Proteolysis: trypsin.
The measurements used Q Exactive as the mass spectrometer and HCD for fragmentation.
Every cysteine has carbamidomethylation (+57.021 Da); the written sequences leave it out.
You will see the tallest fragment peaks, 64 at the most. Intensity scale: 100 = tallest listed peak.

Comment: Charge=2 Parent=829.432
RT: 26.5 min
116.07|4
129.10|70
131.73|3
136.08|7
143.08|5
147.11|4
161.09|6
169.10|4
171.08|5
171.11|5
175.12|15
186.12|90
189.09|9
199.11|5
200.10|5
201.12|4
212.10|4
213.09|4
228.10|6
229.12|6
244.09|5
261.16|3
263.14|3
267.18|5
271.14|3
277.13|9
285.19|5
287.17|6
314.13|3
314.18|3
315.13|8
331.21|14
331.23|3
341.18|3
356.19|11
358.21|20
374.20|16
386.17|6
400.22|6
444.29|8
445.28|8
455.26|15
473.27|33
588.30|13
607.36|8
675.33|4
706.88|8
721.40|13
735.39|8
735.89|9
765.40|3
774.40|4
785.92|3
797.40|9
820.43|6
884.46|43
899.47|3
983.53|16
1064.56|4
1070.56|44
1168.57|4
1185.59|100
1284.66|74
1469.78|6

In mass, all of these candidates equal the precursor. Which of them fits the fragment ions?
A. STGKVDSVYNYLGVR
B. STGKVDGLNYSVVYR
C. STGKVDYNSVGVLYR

Choice A (STGKVDSVYNYLGVR). Count the b and y ions that match: 20 for A, 12 for B and 13 for C.

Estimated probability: 99%
Peak identities: 1185.59 (y10) | 186.12 (int GK) | 1284.66 (y11) | 1070.56 (y9) | 884.46 (y7) | 473.27 (b5) | 374.20 (b4) | 983.53 (y8) | 175.12 (y1) | 455.26 (b5-H2O) | 331.21 (y3) | 588.30 (b6) | 721.40 (y6) | 356.19 (b4-H2O) | 735.89 (y13²⁺ iso1) | 189.09 (b2) | 735.39 (y13²⁺) | 706.88 (y12²⁺) | 444.29 (y4) | 607.36 (y5) | 445.28 (a5) | 136.08 (immonium Y) | 161.09 (a2) | 1469.78 (y13) | 287.17 (int TGK) | 400.22 (int GKVD) | 820.43 (precursor-H2O²⁺) | 228.10 (b3-H2O) | 171.11 (int LG) | 171.08 (b2-H2O) | 285.19 (int GKV) | 1168.57 (y10-NH3) | 774.40 (b8) | 675.33 (b7) | 314.18 (y3-NH3) | 785.92 (y14²⁺)